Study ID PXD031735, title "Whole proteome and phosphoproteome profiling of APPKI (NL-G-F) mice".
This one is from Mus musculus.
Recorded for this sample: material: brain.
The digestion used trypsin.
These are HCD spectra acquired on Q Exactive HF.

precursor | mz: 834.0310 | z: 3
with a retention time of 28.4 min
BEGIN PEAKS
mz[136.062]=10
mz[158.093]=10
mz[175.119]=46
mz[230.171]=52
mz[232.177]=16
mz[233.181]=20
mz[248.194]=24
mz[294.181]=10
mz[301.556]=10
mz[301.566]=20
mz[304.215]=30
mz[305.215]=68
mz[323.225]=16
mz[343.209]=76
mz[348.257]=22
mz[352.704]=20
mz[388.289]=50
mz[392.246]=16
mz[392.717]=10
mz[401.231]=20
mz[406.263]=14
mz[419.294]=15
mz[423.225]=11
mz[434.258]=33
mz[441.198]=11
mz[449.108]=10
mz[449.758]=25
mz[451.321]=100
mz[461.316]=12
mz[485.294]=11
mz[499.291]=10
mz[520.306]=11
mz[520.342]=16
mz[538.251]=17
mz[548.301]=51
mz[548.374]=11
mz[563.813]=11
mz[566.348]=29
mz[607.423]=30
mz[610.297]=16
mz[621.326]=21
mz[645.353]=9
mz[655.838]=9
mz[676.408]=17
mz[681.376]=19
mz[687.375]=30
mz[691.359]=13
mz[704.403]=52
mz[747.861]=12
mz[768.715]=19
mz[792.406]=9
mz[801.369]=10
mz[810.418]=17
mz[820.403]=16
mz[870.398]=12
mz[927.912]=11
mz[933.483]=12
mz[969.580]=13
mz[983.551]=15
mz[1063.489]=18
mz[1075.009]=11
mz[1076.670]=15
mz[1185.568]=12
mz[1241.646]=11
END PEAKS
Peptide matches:
1. [+304.2071]-RENPPVEDS[+79.9663]S[+79.9663]DEDDK[+304.2071] | 0.99
PTMs: a TMTpro tag on the N-terminus, phosphorylation on S9, phosphorylation on S10 and a TMTpro tag on K15
Molecular formula: C84[13C]14H158N22[15N]4O45P2
Monoisotopic mass: 2499.0701 Da
Precursor mass error: +0.4 ppm
Intensity explained: 40%
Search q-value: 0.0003
Protein: Dolichyl-diphosphooligosaccharide--protein glycosyltransferase subunit STT3B (Stt3b, Q3TDQ1)
Residues: 487-501
Protein's organism: Mus musculus
Precursor neutral mass: 2499.071 Da
Stretches of unproven order: E2-N3, S9-D11
Fragment annotation: [(294.181, "int. PPV"), (305.215, "cleaved tag"), (352.704, "b3++"), (392.717, "b4-NH3++"), (401.231, "b4++"), (423.225, "int. PPVE"), (441.198, "int. PVED"), (449.758, "b5++"), (451.321, "y1"), (461.316, "b1"), (499.291, "b6++"), (538.251, "int. PPVED"), (563.813, "b7++"), (566.348, "y2"), (621.326, "b8++"), (655.838, "b9-H3PO4++"), (676.408, "a3"), (681.376, "y3"), (687.375, "b3-NH3"), (704.403, "b3"), (792.406, "y4-H2O"), (801.369, "precursor-H3PO4+++"), (810.418, "y4"), (1241.646, "b8")]